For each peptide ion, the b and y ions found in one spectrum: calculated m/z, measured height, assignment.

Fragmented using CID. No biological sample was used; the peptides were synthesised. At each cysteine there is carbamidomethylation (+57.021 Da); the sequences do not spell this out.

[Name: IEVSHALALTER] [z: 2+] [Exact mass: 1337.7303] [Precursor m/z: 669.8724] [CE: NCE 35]
#	m/z	Abundance	assignment
1	243.13	169	b2+
2	304.16	36	y2+
3	319.17	1	b6++
4	342.20	41	b3+
5	351.71	1	y6++
6	375.71	1	b7++
7	387.23	3	y7++
8	405.21	153	y3+
9	411.23	16	b8++
10	429.23	25	b4+
11	455.76	393	y8++
12	499.27	314	y9++
13	518.29	227	y4+
14	518.30	227	b10++
15	548.81	699	y10++
16	566.29	142	b5+
17	582.82	38	b11++
18	589.33	518	y5+
19	613.33	240	y11++
20	637.33	344	b6+
21	702.41	770	y6+
22	750.41	206	b7+
23	773.45	999	y7+
24	821.45	165	b8+
25	910.51	429	y8+
26	934.54	127	b9+
27	997.54	498	y9+
28	1035.58	20	b10+
29	1096.61	232	y10+
30	1164.63	44	b11+
31	1225.65	12	y11+
$$$$

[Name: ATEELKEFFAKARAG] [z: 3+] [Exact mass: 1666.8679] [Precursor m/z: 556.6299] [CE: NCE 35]
#	m/z	Abundance	assignment
1	173.09	25	b2+
2	251.66	19	y5++
3	287.18	49	y6++
4	302.13	8	b3+
5	303.18	21	y3+
6	360.71	53	y7++
7	374.21	202	y4+
8	401.20	36	b7++
9	431.18	35	b4+
10	434.25	274	y8++
11	474.74	29	b8++
12	498.77	81	y9++
13	502.31	189	y5+
14	548.27	35	b9++
15	562.81	61	y10++
16	573.35	206	y6+
17	619.36	375	y11++
18	672.36	16	b6+
19	683.36	10	b12++
20	683.88	480	y12++
21	720.42	78	y7+
22	748.40	999	y13++
23	761.41	12	b13++
24	798.92	87	y14++
25	801.40	88	b7+
26	867.48	115	y8+
27	948.47	40	b8+
28	996.53	39	y9+
29	1095.54	21	b9+
30	1124.62	5	y10+
31	1166.57	16	b10+
32	1237.71	1	y11+
$$$$

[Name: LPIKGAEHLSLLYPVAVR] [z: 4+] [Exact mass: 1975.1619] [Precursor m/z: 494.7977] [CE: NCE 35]
#	m/z	Abundance	assignment
1	173.12	2	y3++
2	175.12	11	y1+
3	211.14	2	b2+
4	222.65	1	y4++
5	271.18	999	y5++
6	274.19	25	y2+
7	320.53	1	b9+++
8	324.23	3	b3+
9	345.22	316	y3+
10	349.54	1	b10+++
11	352.71	101	y6++
12	355.22	1	b7++
13	387.23	3	b11+++
14	409.25	2	y7++
15	423.75	3	b8++
16	424.93	21	b12+++
17	444.29	150	y4+
18	452.32	1	b4+
19	466.27	6	y12+++
20	489.95	1	y13+++
21	508.96	1	y14+++
22	509.34	1	b5+
23	511.63	3	b14+++
24	523.80	2	b10++
25	541.35	519	y5+
26	544.66	83	b15+++
27	551.65	1	y15+++
28	565.85	1	y10++
29	568.33	22	b16+++
30	580.35	34	b11++
31	580.38	34	b6+
32	601.36	3	b17+++
33	621.70	2	y17+++
34	634.38	3	y11++
35	636.89	626	b12++
36	698.90	1	y12++
37	704.41	44	y6+
38	709.42	8	b7+
39	718.42	884	b13++
40	766.95	2	b14++
41	816.48	17	b15++
42	817.49	6	y7+
43	826.98	1	y15++
44	846.48	1	b8+
45	852.00	3	b16++
46	883.52	1	y16++
47	959.57	1	b9+
48	1272.77	1	b12+
$$$$

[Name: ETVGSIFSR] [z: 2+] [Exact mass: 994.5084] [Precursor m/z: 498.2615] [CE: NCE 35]
#	m/z	Abundance	assignment
1	175.12	37	y1+
2	231.10	42	b2+
3	262.15	259	y2+
4	305.17	2	y5++
5	330.17	23	b3+
6	333.68	5	y6++
7	383.22	257	y7++
8	387.19	14	b4+
9	409.22	999	y3+
10	433.74	10	y8++
11	474.22	19	b5+
12	522.30	535	y4+
13	587.30	23	b6+
14	609.34	191	y5+
15	666.36	525	y6+
16	734.37	9	b7+
17	765.43	163	y7+
18	821.40	5	b8+
19	866.47	3	y8+
$$$$

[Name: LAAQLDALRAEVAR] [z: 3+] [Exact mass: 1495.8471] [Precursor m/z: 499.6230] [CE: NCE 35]
#	m/z	Abundance	assignment
1	173.12	25	y3++
2	175.12	26	y1+
3	185.13	84	b2+
4	237.64	2	y4++
5	246.16	11	y2+
6	256.17	20	b3+
7	273.16	8	y5++
8	345.22	18	y3+
9	351.21	65	y6++
10	384.22	24	b4+
11	407.75	27	y7++
12	443.27	86	y8++
13	474.27	42	y4+
14	476.78	29	b9++
15	500.78	1	y9++
16	545.30	21	y5+
17	557.32	156	y10++
18	576.82	3	b11++
19	612.34	58	b6+
20	621.35	183	y11++
21	626.36	32	b12++
22	656.87	999	y12++
23	661.88	29	b13++
24	683.37	31	b7+
25	692.39	210	y13++
26	701.41	6	y6+
27	796.46	9	b8+
28	814.49	6	y7+
29	885.53	2	y8+
30	1241.70	1	y11+
$$$$

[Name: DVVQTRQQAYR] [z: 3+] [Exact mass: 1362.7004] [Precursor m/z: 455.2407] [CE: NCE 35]
#	m/z	Abundance	assignment
1	175.12	6	y1+
2	215.10	195	b2+
3	269.14	22	y4++
4	314.17	69	b3+
5	333.17	11	y5++
6	338.18	11	y2+
7	350.19	35	b6++
8	409.22	26	y3+
9	411.22	64	y6++
10	414.22	23	b7++
11	442.23	26	b4+
12	461.75	91	y7++
13	478.25	22	b8++
14	513.77	16	b9++
15	525.78	325	y8++
16	537.28	25	y4+
17	543.28	11	b5+
18	575.31	999	y9++
19	595.30	4	b10++
20	624.84	2	y10++
21	665.34	43	y5+
22	699.38	9	b6+
23	827.44	1	b7+
24	1050.54	1	y8+
$$$$

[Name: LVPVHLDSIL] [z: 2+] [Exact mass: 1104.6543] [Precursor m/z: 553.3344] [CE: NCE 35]
#	m/z	Abundance	assignment
1	213.16	161	b2+
2	245.19	6	y2+
3	310.21	2	b3+
4	332.22	5	y3+
5	349.20	1	y6++
6	398.73	1	y7++
7	409.28	4	b4+
8	431.25	4	b8++
9	447.24	999	y4+
10	447.26	999	y8++
11	487.79	129	b9++
12	496.79	5	y9++
13	546.34	4	b5+
14	560.33	1	y5+
15	659.42	10	b6+
16	697.39	11	y6+
17	774.45	18	b7+
18	796.46	5	y7+
19	861.48	28	b8+
20	893.51	853	y8+
21	974.57	59	b9+
22	992.58	2	y9+
$$$$

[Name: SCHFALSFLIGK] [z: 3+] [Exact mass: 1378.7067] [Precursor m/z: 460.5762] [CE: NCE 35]
#	m/z	Abundance	assignment
1	147.11	19	y1+
2	159.11	4	y3++
3	193.07	2	b3++
4	204.13	151	y2+
5	215.65	61	y4++
6	248.07	55	b2+
7	266.60	12	b4++
8	289.19	219	y5++
9	302.12	164	b5++
10	317.22	477	y3+
11	332.71	253	y6++
12	358.66	308	b6++
13	385.13	72	b3+
14	389.25	176	y7++
15	402.18	351	b7++
16	430.30	999	y4+
17	475.71	285	b8++
18	498.30	27	y9++
19	532.20	299	b4+
20	532.26	299	b9++
21	566.83	58	y10++
22	577.37	864	y5+
23	588.80	98	b10++
24	603.23	299	b5+
25	617.31	49	b11++
26	664.40	747	y6+
27	716.32	227	b6+
28	777.49	117	y7+
29	803.35	123	b7+
30	848.52	7	y8+
31	950.42	47	b8+
32	995.59	1	y9+
33	1063.50	15	b9+
34	1132.65	1	y10+
$$$$

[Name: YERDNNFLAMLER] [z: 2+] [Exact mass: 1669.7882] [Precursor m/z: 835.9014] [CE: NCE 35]
#	m/z	Abundance	assignment
1	293.11	28	b2+
2	304.16	30	y2+
3	366.71	6	y6++
4	417.25	62	y3+
5	440.24	3	y7++
6	449.21	70	b3+
7	470.20	6	b7++
8	497.26	15	y8++
9	526.74	13	b8++
10	548.29	166	y4+
11	554.28	16	y9++
12	562.26	42	b9++
13	564.24	307	b4+
14	619.32	234	y5+
15	678.28	47	b5+
16	684.32	15	b11++
17	689.85	999	y11++
18	732.41	219	y6+
19	754.37	57	y12++
20	792.33	135	b6+
21	879.48	210	y7+
22	939.40	80	b7+
23	993.52	120	y8+
24	1052.48	188	b8+
25	1107.56	529	y9+
26	1123.52	254	b9+
27	1222.59	327	y10+
28	1254.56	219	b10+
29	1367.64	104	b11+
30	1378.69	4	y11+
31	1496.68	439	b12+
$$$$

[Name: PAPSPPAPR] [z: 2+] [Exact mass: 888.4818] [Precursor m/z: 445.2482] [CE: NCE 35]
#	m/z	Abundance	assignment
1	169.10	72	b2+
2	175.12	1	y1+
3	220.63	1	y4++
4	266.15	3	b3+
5	269.16	142	y5++
6	272.17	2	y2+
7	312.68	3	y6++
8	343.21	1	y3+
9	353.18	34	b4+
10	361.20	999	y7++
11	396.72	28	y8++
12	440.26	6	y4+
13	450.23	1	b5+
14	537.31	78	y5+
15	547.29	1	b6+
16	618.32	3	b7+
17	624.35	15	y6+
18	715.38	1	b8+
19	721.40	283	y7+
20	792.44	7	y8+
$$$$

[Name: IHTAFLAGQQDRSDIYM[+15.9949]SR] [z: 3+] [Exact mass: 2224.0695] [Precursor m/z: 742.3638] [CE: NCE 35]
#	m/z	Abundance	assignment
1	212.12	1	b4++
2	251.15	197	b2+
3	262.15	9	y2+
4	286.63	2	y4++
5	342.20	5	b6++
6	343.17	5	y5++
7	352.20	36	b3+
8	400.68	8	y6++
9	406.23	5	b8++
10	409.19	3	y3+
11	423.24	18	b4+
12	444.20	2	y7++
13	470.26	9	b9++
14	522.25	61	y8++
15	534.29	6	b10++
16	570.30	36	b5+
17	572.25	25	y4+
18	579.76	10	y9++
19	643.79	29	y10++
20	669.85	22	b12++
21	683.39	32	b6+
22	685.33	98	y5+
23	707.82	54	y11++
24	713.37	32	b13++
25	736.33	157	y12++
26	754.42	30	b7+
27	770.88	26	b14++
28	771.85	106	y13++
29	800.36	14	y6+
30	811.45	7	b8+
31	827.42	22	b15++
32	828.39	111	y14++
33	887.39	18	y7+
34	901.93	188	y15++
35	908.95	10	b16++
36	939.50	16	b9+
37	982.47	23	b17++
38	987.97	999	y17++
39	1043.49	23	y8+
40	1056.50	13	y18++
41	1067.56	8	b10+
42	1158.52	4	y9+
43	1182.59	7	b11+
44	1338.69	14	b12+
$$$$

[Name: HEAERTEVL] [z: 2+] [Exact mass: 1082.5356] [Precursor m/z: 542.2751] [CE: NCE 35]
#	m/z	Abundance	assignment
1	231.17	36	y2+
2	234.10	1	b4++
3	267.11	321	b2+
4	309.18	1	y5++
5	312.15	11	b5++
6	338.15	24	b3+
7	360.21	2	y3+
8	362.67	30	b6++
9	373.71	1	y6++
10	409.22	22	y7++
11	427.19	610	b7++
12	461.26	5	y4+
13	467.19	41	b4+
14	473.75	2	y8++
15	476.73	999	b8++
16	617.36	77	y5+
17	623.29	27	b5+
18	724.34	11	b6+
19	746.40	121	y6+
20	817.44	856	y7+
21	853.38	104	b7+
22	946.48	385	y8+
23	952.45	41	b8+
$$$$

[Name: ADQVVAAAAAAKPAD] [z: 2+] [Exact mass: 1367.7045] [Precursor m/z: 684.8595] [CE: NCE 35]
#	m/z	Abundance	assignment
1	205.08	5	y2+
2	302.13	720	y3+
3	315.13	10	b3+
4	322.17	1	y7++
5	393.21	1	y9++
6	414.20	21	b4+
7	430.23	478	y4+
8	478.26	2	y11++
9	501.27	212	y5+
10	513.27	42	b5+
11	534.30	38	b12++
12	572.30	191	y6+
13	582.82	69	b13++
14	584.30	42	b6+
15	591.83	8	y13++
16	618.34	163	b14++
17	643.34	146	y7+
18	649.34	8	y14++
19	655.34	78	b7+
20	714.38	78	y8+
21	726.38	138	b8+
22	785.42	67	y9+
23	797.42	221	b9+
24	856.45	69	y10+
25	868.45	367	b10+
26	939.49	999	b11+
27	955.52	36	y11+
28	1054.59	8	y12+
29	1067.58	988	b12+
30	1164.64	1	b13+
31	1182.65	10	y13+
32	1235.67	2	b14+
$$$$